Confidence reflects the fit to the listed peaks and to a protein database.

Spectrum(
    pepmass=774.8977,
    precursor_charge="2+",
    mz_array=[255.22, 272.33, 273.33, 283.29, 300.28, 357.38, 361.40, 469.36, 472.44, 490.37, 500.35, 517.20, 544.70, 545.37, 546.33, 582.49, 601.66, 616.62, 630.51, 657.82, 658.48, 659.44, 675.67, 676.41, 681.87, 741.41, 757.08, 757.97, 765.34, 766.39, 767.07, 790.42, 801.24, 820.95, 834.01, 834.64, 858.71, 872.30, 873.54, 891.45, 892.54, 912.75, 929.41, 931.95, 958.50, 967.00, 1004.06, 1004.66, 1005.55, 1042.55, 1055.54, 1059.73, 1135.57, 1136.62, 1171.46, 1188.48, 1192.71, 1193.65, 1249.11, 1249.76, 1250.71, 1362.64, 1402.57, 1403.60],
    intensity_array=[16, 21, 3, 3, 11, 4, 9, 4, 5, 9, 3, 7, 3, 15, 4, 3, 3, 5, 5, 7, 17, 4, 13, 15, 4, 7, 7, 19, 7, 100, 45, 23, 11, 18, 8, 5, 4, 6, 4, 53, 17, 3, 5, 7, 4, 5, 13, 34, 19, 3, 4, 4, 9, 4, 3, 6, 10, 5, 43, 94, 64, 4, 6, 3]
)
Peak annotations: 361.40 y3 +TIK; 490.37 y4 +E; 676.41 y5 +W; 790.42 y6 +N; 891.45 y7 +T; 1004.66 y8 +L; 1135.57 y9 +M; 1192.71 y10 +G; 1249.76 y11 +G; 681.87 y12++ +L; 300.28 b2 +WL; 357.38 b3 +G; 545.37 b5 +GM; 658.48 b6 +L; 1059.73 b9 +TNW; 472.44 y4-H2O; 283.29 b2-NH3; 741.41 b7-H2O; 1042.55 b9-NH3; 272.33 a2; 630.51 a6; 766.39 precursor-H2O++; 546.33 b5 isotope; 892.54 y7 isotope; 1005.55 y8 isotope; 1136.62 y9 isotope; 1193.65 y10 isotope; 1250.71 y11 isotope
Call: WLGGMLTNWETIK
Confidence: near certain, 99%
Modified residues: none; Molecular formula: C72H109N17O19S; Precursor mass error: +0.1 ppm; Backbone bonds with an ion: 10 of 12; Stretches of unproven order: T11-K13

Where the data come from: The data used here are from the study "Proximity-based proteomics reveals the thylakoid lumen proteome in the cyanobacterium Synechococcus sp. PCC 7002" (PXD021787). Species in the dataset: Synechococcus sp. and Picosynechococcus sp. PCC 7002. Conditions of this sample: strain: PCC 7002; material: cells; medium: A+ medium, 37 °C, continuous light; treatment: biotin-phenol 2.5 mM 30 min then H2O2 10 mM 1 min (APEX2 labelling); extract: streptavidin enrichment of biotinylated proteins, on-bead trypsin digest. The proteins were cleaved with trypsin. Spectra were acquired on Q Exactive HF-X. Expect fragment mass errors of up to 0.5 m/z.